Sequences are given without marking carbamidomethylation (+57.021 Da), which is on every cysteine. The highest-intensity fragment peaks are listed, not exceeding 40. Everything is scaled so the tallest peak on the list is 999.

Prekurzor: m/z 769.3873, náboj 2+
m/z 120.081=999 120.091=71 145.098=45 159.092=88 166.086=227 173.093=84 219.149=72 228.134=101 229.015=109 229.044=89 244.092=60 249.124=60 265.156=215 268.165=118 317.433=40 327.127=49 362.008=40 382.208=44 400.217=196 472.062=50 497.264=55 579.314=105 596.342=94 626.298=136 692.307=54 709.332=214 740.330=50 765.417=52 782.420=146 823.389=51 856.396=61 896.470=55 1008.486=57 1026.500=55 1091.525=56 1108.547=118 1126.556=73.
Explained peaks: {"y1": 166.09, "y2": 265.16, "b2": 173.09, "b4": 400.22, "b6": 596.34, "b7": 782.42, "b8": 896.47, "b10": 1126.56, "b3-H2O": 268.17, "b4-H2O": 382.21, "b6-NH3": 579.31, "b9-NH3": 1008.49, "b10-H2O": 1108.55, "a2": 145.10, "internal LN": 228.13, "internal NE": 244.09, "internal TF": 249.12, "internal PVWNE": 626.30, "imm(F)": 120.08, "imm(W)": 159.09}
Putative peptide: ATLNPVWNETFVF
Certainty: 0.99
Modified residues: none | Molecular formula: C74H104N16O20 | Calculated monoisotopic mass: 1536.7613 Da | Error: -0.8 ppm | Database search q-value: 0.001 | Organism: Homo sapiens | Order not fixed by the main ion series: A1-T2, L3-N4, P5-V6, E9-T10

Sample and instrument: The sample was taken from Homo sapiens. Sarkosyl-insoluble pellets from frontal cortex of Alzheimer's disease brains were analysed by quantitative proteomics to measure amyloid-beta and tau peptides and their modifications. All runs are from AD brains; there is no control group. 1% sarkosyl extraction of frontal cortex, 100,000g pellet, trypsin or Lys-N digestion, stable isotope labelled standards, label-free LC-MS/MS on Orbitrap. Conditions of this sample: material: frontal cortex; clinical group: Alzheimer's disease. Proteins were subjected to digestion with trypsin. Fragmentation by HCD; spectra measured on Orbitrap Eclipse.